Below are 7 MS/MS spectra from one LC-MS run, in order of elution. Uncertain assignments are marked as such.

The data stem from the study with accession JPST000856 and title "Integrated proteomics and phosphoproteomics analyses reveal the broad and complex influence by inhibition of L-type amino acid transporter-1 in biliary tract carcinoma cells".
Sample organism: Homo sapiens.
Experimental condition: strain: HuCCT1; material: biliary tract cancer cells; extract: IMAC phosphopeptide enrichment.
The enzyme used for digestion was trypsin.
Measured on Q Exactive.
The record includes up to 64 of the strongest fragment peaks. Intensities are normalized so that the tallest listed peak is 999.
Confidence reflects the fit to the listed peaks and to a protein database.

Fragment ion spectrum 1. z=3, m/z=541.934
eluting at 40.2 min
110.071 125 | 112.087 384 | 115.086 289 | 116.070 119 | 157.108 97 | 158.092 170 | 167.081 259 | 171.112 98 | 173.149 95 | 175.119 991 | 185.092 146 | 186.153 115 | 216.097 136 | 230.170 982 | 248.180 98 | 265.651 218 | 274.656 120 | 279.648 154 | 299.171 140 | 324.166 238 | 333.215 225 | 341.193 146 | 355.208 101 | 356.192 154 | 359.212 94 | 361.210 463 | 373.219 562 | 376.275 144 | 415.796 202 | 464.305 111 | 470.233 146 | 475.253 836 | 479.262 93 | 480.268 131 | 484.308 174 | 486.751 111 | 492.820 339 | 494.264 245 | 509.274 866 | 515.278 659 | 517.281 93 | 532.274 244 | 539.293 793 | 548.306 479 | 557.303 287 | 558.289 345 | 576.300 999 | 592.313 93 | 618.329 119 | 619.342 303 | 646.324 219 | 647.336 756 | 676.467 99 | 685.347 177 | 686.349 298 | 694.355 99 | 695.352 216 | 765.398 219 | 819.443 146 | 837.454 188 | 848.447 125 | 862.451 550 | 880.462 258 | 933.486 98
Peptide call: (tmt)-MNTAPSRPS(ph)PTR 0.90; alternatively (tmt)-MNTAPS(ph)RPSPTR 0.05
Calculated mass: 1622.7803 Da; Precursor neutral mass: 1622.780 Da
Peak assignments for the first candidate: 112.087 is immonium R-NH3, 157.108 is y1-H2O+, 158.092 is y1-NH3+, 167.081 is int PS-H2O, 175.119 is y1+, 185.092 is int PS, 216.097 is int NT, 230.170 is cleaved tag, 333.215 is a1+, 341.193 is int PSR, 355.208 is y3-H2O+, 356.192 is y3-NH3+, 361.210 is b1+, 373.219 is y3+, 475.253 is b2+, 494.264 is b7++, 509.274 is precursor-H3PO4+++, 539.293 is y5-H3PO4+, 548.306 is a3+, 558.289 is b3-H2O+, 576.300 is b3+, 619.342 is a4+, 647.336 is b4+

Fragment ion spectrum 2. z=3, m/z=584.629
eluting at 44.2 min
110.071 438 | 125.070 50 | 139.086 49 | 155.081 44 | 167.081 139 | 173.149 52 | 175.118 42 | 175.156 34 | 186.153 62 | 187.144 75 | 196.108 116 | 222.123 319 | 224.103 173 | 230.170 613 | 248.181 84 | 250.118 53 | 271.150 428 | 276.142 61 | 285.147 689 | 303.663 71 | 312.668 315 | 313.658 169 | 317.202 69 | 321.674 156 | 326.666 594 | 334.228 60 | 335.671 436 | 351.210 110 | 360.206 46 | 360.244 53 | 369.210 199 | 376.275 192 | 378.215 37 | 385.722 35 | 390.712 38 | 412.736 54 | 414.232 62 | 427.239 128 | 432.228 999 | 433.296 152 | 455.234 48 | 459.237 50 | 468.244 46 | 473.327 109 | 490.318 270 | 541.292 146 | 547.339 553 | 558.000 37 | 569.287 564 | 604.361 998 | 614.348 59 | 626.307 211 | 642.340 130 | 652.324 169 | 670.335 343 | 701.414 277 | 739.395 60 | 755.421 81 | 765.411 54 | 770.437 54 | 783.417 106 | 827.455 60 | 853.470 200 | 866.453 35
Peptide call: (tmt)-SDHTLTS(ph)PGGGGK(tmt) 0.95
Calculated mass: 1750.8657 Da; Precursor neutral mass: 1750.865 Da
Peak assignments: 110.071 is immonium H, 155.081 is int PG, 230.170 is cleaved tag, 276.142 is b3-H2O++, 285.147 is b3++, 317.202 is b1+, 326.666 is b4-H2O++, 335.671 is b4++, 351.210 is y6++, 376.275 is y1+, 385.722 is y7-H3PO4++, 432.228 is b2+, 433.296 is y2+, 490.318 is y3+, 541.292 is a3+, 547.339 is y4+, 569.287 is b3+, 604.361 is y5+, 642.340 is a4+, 652.324 is b4-H2O+, 670.335 is b4+, 701.414 is y6+, 755.421 is a5+, 765.411 is b5-H2O+, 770.437 is y7-H3PO4+, 783.417 is b5+, 866.453 is b6-H2O+

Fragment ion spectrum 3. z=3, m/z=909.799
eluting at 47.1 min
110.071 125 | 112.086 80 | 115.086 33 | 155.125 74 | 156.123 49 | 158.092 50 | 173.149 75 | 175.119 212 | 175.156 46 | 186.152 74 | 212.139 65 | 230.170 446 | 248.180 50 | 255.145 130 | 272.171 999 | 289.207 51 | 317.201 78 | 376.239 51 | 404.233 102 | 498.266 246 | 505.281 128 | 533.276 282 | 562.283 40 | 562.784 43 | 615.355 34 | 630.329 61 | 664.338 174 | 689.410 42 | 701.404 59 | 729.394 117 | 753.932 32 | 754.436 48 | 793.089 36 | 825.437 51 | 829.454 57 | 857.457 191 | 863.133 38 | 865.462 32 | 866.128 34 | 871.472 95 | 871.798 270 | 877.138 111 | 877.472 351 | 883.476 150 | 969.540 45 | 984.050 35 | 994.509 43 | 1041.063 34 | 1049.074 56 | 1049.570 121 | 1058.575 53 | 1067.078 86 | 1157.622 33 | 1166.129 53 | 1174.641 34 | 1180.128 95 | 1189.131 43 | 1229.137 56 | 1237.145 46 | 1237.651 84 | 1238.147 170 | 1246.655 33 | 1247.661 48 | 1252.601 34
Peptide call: (tmt)-SSEPVQHEESIRK(tmt)PS(ph)PEPR 0.95
Calculated mass: 2726.3795 Da; Precursor neutral mass: 2726.375 Da
Peak assignments: 110.071 is immonium H, 112.086 is immonium R-NH3, 158.092 is y1-NH3+, 175.119 is y1+, 230.170 is cleaved tag, 255.145 is y2-NH3+, 272.171 is y2+, 289.207 is a1+, 317.201 is b1+, 376.239 is a2+, 404.233 is b2+, 498.266 is y4+, 505.281 is a3+, 533.276 is b3+, 562.283 is b8++, 562.784 is b8++ isotope, 630.329 is b4+, 664.338 is y6-H3PO4+, 689.410 is y10-H3PO4++, 701.404 is a5+, 729.394 is b5+, 753.932 is y11-H3PO4++, 754.436 is y11-H3PO4++ isotope, 829.454 is a6+, 857.457 is b6+, 877.138 is precursor-H3PO4+++, 994.509 is b7+, 1049.074 is y16-H3PO4++, 1049.570 is y16-H3PO4++ isotope, 1252.601 is b9+

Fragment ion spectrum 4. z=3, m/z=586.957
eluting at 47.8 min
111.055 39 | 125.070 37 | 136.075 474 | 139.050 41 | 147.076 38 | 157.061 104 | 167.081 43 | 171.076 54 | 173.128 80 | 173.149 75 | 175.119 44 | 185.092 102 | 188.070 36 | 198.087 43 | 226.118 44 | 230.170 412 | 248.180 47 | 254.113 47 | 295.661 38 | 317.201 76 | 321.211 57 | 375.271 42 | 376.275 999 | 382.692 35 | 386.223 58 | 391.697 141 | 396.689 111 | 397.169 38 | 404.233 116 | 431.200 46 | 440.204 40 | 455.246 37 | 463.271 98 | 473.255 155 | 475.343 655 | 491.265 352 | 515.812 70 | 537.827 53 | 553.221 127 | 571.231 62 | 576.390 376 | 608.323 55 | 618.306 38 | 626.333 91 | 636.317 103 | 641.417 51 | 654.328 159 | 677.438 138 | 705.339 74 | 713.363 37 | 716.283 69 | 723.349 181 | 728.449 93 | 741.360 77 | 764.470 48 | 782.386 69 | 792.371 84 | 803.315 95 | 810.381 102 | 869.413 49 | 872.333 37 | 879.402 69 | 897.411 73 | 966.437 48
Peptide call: (tmt)-SSSYSS(ph)SSTTVK(tmt) 0.50; alternatively (tmt)-SSSYSSS(ph)STTVK(tmt) 0.35; alternatively (tmt)-SSSYS(ph)SSSTTVK(tmt) 0.05
Precursor neutral mass: 1757.849 Da
Peak assignments for the first candidate: 136.075 is immonium Y, 230.170 is cleaved tag, 317.201 is b1+, 376.275 is y1+, 386.223 is b2-H2O+, 404.233 is b2+, 463.271 is a3+, 473.255 is b3-H2O+, 475.343 is y2+, 491.265 is b3+, 576.390 is y3+, 626.333 is a4+, 636.317 is b4-H2O+, 654.328 is b4+, 677.438 is y4+, 713.363 is a5+, 723.349 is b5-H2O+, 741.360 is b5+, 764.470 is y5+, 810.381 is b6-H3PO4+, 897.411 is b7-H3PO4+

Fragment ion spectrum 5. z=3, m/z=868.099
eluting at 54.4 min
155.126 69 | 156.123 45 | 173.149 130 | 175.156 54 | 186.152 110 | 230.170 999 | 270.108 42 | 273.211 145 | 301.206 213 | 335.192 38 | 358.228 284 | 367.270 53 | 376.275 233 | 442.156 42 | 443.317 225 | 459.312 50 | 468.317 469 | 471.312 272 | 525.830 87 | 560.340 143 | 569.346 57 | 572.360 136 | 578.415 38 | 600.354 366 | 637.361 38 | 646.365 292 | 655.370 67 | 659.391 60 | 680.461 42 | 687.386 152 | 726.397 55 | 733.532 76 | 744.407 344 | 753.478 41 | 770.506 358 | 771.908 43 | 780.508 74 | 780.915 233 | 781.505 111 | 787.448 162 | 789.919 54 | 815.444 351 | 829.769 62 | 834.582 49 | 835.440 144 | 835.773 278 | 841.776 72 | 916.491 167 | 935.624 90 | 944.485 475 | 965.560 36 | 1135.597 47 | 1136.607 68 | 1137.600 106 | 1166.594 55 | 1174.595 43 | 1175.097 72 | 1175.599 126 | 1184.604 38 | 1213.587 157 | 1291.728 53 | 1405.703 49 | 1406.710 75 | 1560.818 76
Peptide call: (tmt)-AGLESGAEPGDGDS(ph)DTTK(tmt)K(tmt) 0.98
Calculated mass: 2601.2780 Da; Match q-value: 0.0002; Precursor neutral mass: 2601.275 Da
Peak assignments: 230.170 is cleaved tag, 270.108 is int PGD, 273.211 is a1+, 301.206 is b1+, 358.228 is b2+, 367.270 is y2++, 376.275 is y1+, 442.156 is int PGDGD, 443.317 is a3+, 459.312 is y4-H2O++, 468.317 is y4++, 471.312 is b3+, 525.830 is y5++, 560.340 is y6-H3PO4++, 572.360 is a4+, 600.354 is b4+, 646.365 is y8-H3PO4++, 659.391 is a5+, 687.386 is b5+, 726.397 is b6-H2O+, 733.532 is y2+, 744.407 is b6+, 780.915 is y11-H3PO4++, 787.448 is a7+, 815.444 is b7+, 834.582 is y3+, 835.440 is precursor-H3PO4+++, 835.773 is precursor-H3PO4+++ isotope, 916.491 is a8+, 935.624 is y4+, 944.485 is b8+, 1213.587 is b11+, 1291.728 is y8-H3PO4+, 1560.818 is y11-H3PO4+

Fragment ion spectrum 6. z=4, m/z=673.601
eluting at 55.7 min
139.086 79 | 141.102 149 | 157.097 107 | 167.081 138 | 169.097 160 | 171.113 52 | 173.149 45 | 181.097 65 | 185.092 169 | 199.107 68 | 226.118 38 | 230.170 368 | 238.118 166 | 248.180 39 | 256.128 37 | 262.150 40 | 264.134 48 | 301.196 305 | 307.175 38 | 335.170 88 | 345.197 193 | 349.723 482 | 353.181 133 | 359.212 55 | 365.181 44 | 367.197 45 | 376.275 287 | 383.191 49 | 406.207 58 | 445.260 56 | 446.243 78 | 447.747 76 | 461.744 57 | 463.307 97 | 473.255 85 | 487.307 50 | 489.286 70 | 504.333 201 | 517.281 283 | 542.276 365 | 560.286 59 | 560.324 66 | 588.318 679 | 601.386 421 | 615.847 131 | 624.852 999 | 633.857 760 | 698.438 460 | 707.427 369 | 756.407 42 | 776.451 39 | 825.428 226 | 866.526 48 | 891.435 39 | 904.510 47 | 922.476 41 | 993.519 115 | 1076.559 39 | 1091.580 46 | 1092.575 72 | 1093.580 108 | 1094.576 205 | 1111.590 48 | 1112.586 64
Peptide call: (tmt)-ESAAPAS(ph)PAPSPAPSPTPAPPQK(tmt) 0.95
Calculated mass: 2690.3722 Da; Precursor neutral mass: 2690.375 Da
Peak assignments: 141.102 is int AP-CO, 157.097 is int PS-CO, 167.081 is int PS-H2O, 169.097 is int AP, 171.113 is int PT-CO, 181.097 is int PT-H2O, 185.092 is int PS, 199.107 is int PT, 226.118 is int PQ, 230.170 is cleaved tag, 238.118 is int APS-H2O, 256.128 is int APS, 301.196 is y3++, 349.723 is y4++, 353.181 is int PAPS, 359.212 is b1+, 367.197 is int PTPA, 376.275 is y1+, 383.191 is int PSPT, 446.243 is b2+, 487.307 is y2-NH3+, 489.286 is a3+, 504.333 is y2+, 517.281 is b3+, 560.324 is a4+, 588.318 is b4+, 601.386 is y3+, 698.438 is y4+, 756.407 is b6+, 825.428 is b7-H3PO4+, 866.526 is y6+, 922.476 is b8-H3PO4+, 993.519 is b9-H3PO4+

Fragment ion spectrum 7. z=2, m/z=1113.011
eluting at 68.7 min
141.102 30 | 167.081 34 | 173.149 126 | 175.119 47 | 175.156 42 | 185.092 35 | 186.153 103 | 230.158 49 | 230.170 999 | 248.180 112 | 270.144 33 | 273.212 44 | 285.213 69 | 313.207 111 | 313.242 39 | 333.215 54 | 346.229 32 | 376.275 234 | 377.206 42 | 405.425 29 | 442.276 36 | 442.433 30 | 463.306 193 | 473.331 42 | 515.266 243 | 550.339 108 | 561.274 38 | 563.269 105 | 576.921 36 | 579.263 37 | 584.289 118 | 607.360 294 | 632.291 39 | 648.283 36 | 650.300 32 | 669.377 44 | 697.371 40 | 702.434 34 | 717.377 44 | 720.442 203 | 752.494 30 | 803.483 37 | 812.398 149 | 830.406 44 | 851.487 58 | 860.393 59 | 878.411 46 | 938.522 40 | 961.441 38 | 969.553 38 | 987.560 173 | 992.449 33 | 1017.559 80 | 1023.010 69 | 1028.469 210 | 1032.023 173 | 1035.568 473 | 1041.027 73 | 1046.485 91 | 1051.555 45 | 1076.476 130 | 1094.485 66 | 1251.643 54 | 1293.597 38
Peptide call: (tmt)-M(ox)SDS(ph)LDTDPSMLGSSK(tmt) 0.95
Calculated mass: 2224.0046 Da; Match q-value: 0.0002; Precursor neutral mass: 2224.007 Da
Peak assignments: 230.170 is cleaved tag, 376.275 is y1+, 377.206 is b1+, 463.306 is y2+, 515.266 is b3-CH4SO+, 550.339 is y3+, 579.263 is b3+, 607.360 is y4+, 648.283 is b4-H3PO4+, 702.434 is y5-H2O+, 720.442 is y5+, 851.487 is y6+, 938.522 is y7+, 1017.559 is y8-H2O+, 1035.568 is y8+, 1251.643 is y10+